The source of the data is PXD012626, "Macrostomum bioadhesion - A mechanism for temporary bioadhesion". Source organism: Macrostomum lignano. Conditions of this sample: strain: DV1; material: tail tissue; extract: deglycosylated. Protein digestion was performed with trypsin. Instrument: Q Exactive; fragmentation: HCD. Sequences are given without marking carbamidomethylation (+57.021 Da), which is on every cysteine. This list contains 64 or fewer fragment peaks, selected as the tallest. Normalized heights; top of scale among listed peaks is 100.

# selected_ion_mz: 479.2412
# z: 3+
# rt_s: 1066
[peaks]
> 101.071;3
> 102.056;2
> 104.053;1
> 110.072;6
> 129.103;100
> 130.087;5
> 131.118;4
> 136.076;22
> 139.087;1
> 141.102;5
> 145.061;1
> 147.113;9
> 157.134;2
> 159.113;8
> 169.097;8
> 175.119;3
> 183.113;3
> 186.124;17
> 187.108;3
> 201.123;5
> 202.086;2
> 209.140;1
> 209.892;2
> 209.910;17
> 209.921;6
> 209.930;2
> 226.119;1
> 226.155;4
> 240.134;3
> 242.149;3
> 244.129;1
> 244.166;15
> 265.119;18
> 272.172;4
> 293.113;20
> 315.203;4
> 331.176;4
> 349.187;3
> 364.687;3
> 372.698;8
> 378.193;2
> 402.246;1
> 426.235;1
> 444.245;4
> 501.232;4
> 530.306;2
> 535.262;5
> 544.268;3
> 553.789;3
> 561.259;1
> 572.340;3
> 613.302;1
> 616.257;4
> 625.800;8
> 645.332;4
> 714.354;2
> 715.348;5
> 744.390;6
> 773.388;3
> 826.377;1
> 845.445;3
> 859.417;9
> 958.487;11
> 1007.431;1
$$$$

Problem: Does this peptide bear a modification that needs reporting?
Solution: None.

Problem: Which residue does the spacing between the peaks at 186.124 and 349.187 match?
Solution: The observed gap, 163.063, agrees with the residue mass of tyrosine (Y), 163.063.

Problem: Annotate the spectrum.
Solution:
| m/z | ion |
|---|---|
| 147.113 | y1 +K |
| 244.166 | y2 +P |
| 315.203 | y3 +A |
| 444.245 | y4 +E |
| 572.340 | y5 +K |
| 744.390 | y7 +GD |
| 372.698 | y7^2+ |
| 859.417 | y8 +D |
| 958.487 | y9 +V |
| 544.268 | y10^2+ +E |
| 625.800 | y11^2+ +Y |
| 186.124 | b2 +GK |
| 349.187 | b3 +Y |
| 561.259 | b10^2+ |
| 129.103 | y1-H2O |
| 130.087 | y1-NH3 |
| 226.155 | y2-H2O |
| 426.235 | y4-H2O |
| 535.262 | y10-H2O^2+ |
| 169.097 | b2-NH3 |
| 331.176 | b3-H2O |
| 102.056 | immonium E |
| 136.076 | immonium Y |

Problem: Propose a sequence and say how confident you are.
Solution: GKYEVDGDKEAPK
Match confidence: 99%